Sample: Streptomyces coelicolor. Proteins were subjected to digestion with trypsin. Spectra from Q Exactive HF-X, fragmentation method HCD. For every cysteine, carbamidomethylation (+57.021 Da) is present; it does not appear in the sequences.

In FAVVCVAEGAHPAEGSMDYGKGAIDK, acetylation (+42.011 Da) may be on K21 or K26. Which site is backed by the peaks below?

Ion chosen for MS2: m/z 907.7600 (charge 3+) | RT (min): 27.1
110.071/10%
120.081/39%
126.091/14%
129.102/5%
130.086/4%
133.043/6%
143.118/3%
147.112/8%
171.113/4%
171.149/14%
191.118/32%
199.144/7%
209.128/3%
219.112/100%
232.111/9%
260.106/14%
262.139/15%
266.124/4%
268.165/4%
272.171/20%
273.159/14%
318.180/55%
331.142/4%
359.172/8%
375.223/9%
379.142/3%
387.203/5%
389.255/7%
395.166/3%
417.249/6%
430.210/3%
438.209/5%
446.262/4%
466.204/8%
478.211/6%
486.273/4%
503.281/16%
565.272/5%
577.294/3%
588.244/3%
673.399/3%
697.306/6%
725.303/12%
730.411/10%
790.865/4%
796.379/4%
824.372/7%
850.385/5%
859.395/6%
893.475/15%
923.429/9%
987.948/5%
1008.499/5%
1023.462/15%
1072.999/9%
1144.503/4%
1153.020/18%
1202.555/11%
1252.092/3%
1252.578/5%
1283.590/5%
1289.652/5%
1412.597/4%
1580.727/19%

The ions y2 at 262.139, y3 at 375.223 and y5 at 503.281 fit K21 and not K26. Result: site K21, FAVVCVAEGAHPAEGSMDYGK(+42.01)GAIDK.

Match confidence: 99%
Fragment ions:
219.112	b2
318.180	b3
120.081	immonium F
191.118	a2
1580.727	y15
1153.020	y22^2
503.281	y5
893.475	y8
1023.462	y20^2
262.139	y2
260.106	int. VC
126.091	immonium K(ac)-17
171.149	int. VV-28
1202.555	y23^2
110.071	immonium H
730.411	y7
232.111	int. VC-28
1072.999	y21^2
923.429	y18^2
375.223	y3
359.172	int. VVC
147.112	y1
199.144	int. VV
389.255	a4
417.249	b4
859.395	y16^2
133.043	immonium C(cam)
1283.590	y12
1008.499	y9
129.102	y1-18
850.385	y16-18^2
987.948	y19^2
790.865	y15^2
266.124	int. GAH
446.262	y4
171.113	int. AV
331.142	int. CVA
1144.503	y22-17^2
130.086	y1-17
395.166	int. EGAH
430.210	int. AVVC
143.118	immonium K(ac)
1252.092	y24^2